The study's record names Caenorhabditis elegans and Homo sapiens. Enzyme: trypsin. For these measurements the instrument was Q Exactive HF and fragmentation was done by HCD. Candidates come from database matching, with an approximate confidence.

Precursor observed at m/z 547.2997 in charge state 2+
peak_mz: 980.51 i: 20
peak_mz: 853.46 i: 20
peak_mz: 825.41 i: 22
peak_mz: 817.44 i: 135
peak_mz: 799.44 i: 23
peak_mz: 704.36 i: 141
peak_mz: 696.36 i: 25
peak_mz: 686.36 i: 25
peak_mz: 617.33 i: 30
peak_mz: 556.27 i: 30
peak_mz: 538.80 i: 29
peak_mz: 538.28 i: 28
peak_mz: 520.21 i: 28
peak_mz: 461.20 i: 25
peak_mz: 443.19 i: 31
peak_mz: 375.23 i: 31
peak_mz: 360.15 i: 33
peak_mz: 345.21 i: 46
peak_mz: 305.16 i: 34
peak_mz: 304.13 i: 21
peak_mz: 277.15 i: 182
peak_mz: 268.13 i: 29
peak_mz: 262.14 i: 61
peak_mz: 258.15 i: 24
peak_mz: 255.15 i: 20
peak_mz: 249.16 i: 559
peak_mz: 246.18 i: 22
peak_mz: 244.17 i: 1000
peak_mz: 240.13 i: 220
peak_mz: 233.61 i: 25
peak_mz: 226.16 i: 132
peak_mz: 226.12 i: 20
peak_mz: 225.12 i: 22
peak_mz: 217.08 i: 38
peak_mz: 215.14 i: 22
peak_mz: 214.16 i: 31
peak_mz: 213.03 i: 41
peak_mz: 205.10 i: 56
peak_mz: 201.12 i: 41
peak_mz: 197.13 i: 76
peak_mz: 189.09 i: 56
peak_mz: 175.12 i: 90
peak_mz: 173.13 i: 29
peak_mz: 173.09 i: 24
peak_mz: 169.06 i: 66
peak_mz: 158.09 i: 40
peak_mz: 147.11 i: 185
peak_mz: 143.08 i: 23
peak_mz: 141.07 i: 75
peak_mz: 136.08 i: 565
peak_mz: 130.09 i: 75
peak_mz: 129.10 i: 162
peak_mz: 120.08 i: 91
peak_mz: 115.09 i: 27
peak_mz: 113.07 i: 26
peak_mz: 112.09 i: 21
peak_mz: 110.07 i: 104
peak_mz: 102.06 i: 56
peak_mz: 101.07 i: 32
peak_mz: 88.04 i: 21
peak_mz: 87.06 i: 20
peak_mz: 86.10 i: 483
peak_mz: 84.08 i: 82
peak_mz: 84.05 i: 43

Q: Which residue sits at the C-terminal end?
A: K = lysine.

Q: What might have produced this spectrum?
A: LYISSNATPK, probability 0.99

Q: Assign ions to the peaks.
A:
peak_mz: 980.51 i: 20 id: y9
peak_mz: 853.46 i: 20 id: ?
peak_mz: 825.41 i: 22 id: ?
peak_mz: 817.44 i: 135 id: y8
peak_mz: 799.44 i: 23 id: ?
peak_mz: 704.36 i: 141 id: y7
peak_mz: 696.36 i: 25 id: ?
peak_mz: 686.36 i: 25 id: ?
peak_mz: 617.33 i: 30 id: y6
peak_mz: 556.27 i: 30 id: ?
peak_mz: 538.80 i: 29 id: ?
peak_mz: 538.28 i: 28 id: ?
peak_mz: 520.21 i: 28 id: ?
peak_mz: 461.20 i: 25 id: ?
peak_mz: 443.19 i: 31 id: ?
peak_mz: 375.23 i: 31 id: ?
peak_mz: 360.15 i: 33 id: internal SSNA
peak_mz: 345.21 i: 46 id: y3
peak_mz: 305.16 i: 34 id: ?
peak_mz: 304.13 i: 21 id: ?
peak_mz: 277.15 i: 182 id: b2
peak_mz: 268.13 i: 29 id: ?
peak_mz: 262.14 i: 61 id: ?
peak_mz: 258.15 i: 24 id: ?
peak_mz: 255.15 i: 20 id: ?
peak_mz: 249.16 i: 559 id: a2
peak_mz: 246.18 i: 22 id: ?
peak_mz: 244.17 i: 1000 id: y2
peak_mz: 240.13 i: 220 id: ?
peak_mz: 233.61 i: 25 id: ?
peak_mz: 226.16 i: 132 id: y2-H2O
peak_mz: 226.12 i: 20 id: ?
peak_mz: 225.12 i: 22 id: ?
peak_mz: 217.08 i: 38 id: ?
peak_mz: 215.14 i: 22 id: ?
peak_mz: 214.16 i: 31 id: ?
peak_mz: 213.03 i: 41 id: ?
peak_mz: 205.10 i: 56 id: ?
peak_mz: 201.12 i: 41 id: internal IS
peak_mz: 197.13 i: 76 id: ?
peak_mz: 189.09 i: 56 id: ?
peak_mz: 175.12 i: 90 id: ?
peak_mz: 173.13 i: 29 id: internal IS-CO
peak_mz: 173.09 i: 24 id: internal AT
peak_mz: 169.06 i: 66 id: ?
peak_mz: 158.09 i: 40 id: ?
peak_mz: 147.11 i: 185 id: y1
peak_mz: 143.08 i: 23 id: ?
peak_mz: 141.07 i: 75 id: ?
peak_mz: 136.08 i: 565 id: imm Y
peak_mz: 130.09 i: 75 id: y1-NH3
peak_mz: 129.10 i: 162 id: y1-H2O
peak_mz: 120.08 i: 91 id: ?
peak_mz: 115.09 i: 27 id: ?
peak_mz: 113.07 i: 26 id: ?
peak_mz: 112.09 i: 21 id: ?
peak_mz: 110.07 i: 104 id: ?
peak_mz: 102.06 i: 56 id: ?
peak_mz: 101.07 i: 32 id: ?
peak_mz: 88.04 i: 21 id: ?
peak_mz: 87.06 i: 20 id: imm N
peak_mz: 86.10 i: 483 id: imm L/I
peak_mz: 84.08 i: 82 id: imm K-NH3
peak_mz: 84.05 i: 43 id: ?